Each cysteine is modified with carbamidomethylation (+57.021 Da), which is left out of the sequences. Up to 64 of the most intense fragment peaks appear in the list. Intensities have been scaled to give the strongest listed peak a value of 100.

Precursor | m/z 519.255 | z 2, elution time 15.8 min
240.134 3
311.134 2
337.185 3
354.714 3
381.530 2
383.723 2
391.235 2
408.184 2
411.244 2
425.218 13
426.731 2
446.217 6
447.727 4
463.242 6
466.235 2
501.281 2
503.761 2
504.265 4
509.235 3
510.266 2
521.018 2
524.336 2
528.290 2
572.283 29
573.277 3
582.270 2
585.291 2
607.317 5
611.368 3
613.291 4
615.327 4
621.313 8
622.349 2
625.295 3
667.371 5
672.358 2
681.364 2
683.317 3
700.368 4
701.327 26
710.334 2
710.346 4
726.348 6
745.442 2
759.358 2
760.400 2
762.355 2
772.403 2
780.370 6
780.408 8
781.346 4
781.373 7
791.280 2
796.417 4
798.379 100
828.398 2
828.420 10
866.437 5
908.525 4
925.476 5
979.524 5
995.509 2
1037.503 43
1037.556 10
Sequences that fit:
1. (-17.03)-QKPEFYSR | very high
Modified residues: cyclisation to pyroglutamate on the N-terminus
Theoretical neutral mass: 1036.4978 Da
Matched intensity: 57%
Backbone bonds with an ion: 4 of 7
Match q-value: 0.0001
Source protein: Pleckstrin homology-like domain family B member 2 (Phldb2, Q8K1N2)
Order not fixed by the main ion series: Q1-K2, Y6-R8
Explained peaks: 425.22 = y3, 572.28 = y4, 701.33 = y5, 798.38 = y6, 240.13 = b2, 337.19 = b3, 466.24 = b4, 613.29 = b5, 408.18 = y3-NH3, 683.32 = y5-H2O, 780.37 = y6-H2O, 781.35 = y6-NH3, 1037.50 = p

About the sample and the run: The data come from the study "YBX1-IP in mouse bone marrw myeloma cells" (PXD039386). The origin of the sample is Mus musculus. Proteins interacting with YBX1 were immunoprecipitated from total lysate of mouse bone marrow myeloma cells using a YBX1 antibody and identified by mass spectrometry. Sample conditions: material: bone marrow myeloma cells; treatment: immunoprecipitation with anti-YBX1 antibody; extract: YBX1 immunoprecipitate, in-gel trypsin digest. The peptides come from proteins digested with trypsin. MS instrument: Q Exactive HF | fragmentation: CID.